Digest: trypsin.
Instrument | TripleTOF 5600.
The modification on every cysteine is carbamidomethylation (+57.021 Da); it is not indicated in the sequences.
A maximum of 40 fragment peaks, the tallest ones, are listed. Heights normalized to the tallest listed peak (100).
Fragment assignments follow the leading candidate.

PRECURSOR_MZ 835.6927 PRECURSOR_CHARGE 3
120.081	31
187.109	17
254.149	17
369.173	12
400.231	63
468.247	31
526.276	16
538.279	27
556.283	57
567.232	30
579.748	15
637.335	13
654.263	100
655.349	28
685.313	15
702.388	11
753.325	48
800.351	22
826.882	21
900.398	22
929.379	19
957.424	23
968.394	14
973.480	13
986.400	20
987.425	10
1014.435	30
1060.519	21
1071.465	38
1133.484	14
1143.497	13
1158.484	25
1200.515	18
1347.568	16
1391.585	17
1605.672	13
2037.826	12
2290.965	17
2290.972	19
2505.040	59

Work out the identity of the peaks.
120.081 is immonium F, 187.109 is a2+, 254.149 is int VPG, 369.173 is b4+, 400.231 is y3+, 468.247 is b5+, 556.283 is y5-H3PO4+, 567.232 is y4+, 579.748 is y11++, 654.263 is y5+, 655.349 is y6-H3PO4+, 753.325 is y6+, 900.398 is y7+, 957.424 is y8+, 973.480 is y10-H3PO4+, 1014.435 is b11+, 1060.519 is y11-H3PO4+, 1071.465 is y10+, 1143.497 is b12+, 1158.484 is y11+, 1200.515 is b13+, 1347.568 is b14+, 1605.672 is b18+, 2037.826 is y20+, 2290.965 is y23+

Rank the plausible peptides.
#1 DVPGVGSGTEDEGFSGGGFVSS[Phospho]PQR	0.99

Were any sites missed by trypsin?
Zero missed sites.

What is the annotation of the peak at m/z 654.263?
The peak at m/z 654.263 is the ion y5+, which here means the last 5 residues (SSPQR), charge 1+.